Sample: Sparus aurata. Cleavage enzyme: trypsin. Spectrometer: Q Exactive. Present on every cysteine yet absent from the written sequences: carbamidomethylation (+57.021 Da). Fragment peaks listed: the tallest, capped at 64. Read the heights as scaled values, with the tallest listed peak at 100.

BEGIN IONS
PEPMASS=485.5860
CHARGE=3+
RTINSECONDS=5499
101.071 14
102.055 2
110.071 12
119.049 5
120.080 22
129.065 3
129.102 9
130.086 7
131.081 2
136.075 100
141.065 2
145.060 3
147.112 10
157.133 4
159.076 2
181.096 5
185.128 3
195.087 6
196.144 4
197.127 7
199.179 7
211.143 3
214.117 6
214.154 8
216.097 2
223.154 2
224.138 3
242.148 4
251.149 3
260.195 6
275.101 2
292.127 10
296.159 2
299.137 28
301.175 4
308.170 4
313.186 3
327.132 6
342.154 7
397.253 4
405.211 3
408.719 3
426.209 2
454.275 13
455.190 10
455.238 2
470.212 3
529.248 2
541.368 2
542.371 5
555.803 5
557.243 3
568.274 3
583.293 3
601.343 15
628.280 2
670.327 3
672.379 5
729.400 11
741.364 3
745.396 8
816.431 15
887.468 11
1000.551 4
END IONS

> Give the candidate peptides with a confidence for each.
YYQLASGAFGHIK
Probability correct: 0.99

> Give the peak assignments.
- imm Q, 101.07
- imm H, 110.07
- imm F, 120.08
- GA internal, 129.07
- y1-H2O, 129.10
- y1-NH3, 130.09
- AS-CO internal, 131.08
- imm Y, 136.08
- AS-H2O internal, 141.07
- SG internal, 145.06
- y1, 147.11
- LA-CO internal, 157.13
- AS internal, 159.08
- LA internal, 185.13
- GH internal, 195.09
- QL-CO internal, 214.15
- ASG internal, 216.10
- HI-CO internal, 223.15
- QL internal, 242.15
- HI internal, 251.15
- y2, 260.20
- YQ internal, 292.13
- a2, 299.14
- y5²⁺, 301.18
- GHI internal, 308.17
- QLA internal, 313.19
- b2, 327.13
- FGH internal, 342.15
- y3, 397.25
- YQL internal, 405.21
- y8²⁺, 408.72
- y4, 454.28
- b3, 455.19
- FGHI internal, 455.24
- y11-H2O²⁺, 555.80
- b4, 568.27
- y5, 601.34
- y6, 672.38
- y7, 729.40
- y8, 816.43
- y9, 887.47
- y10, 1000.55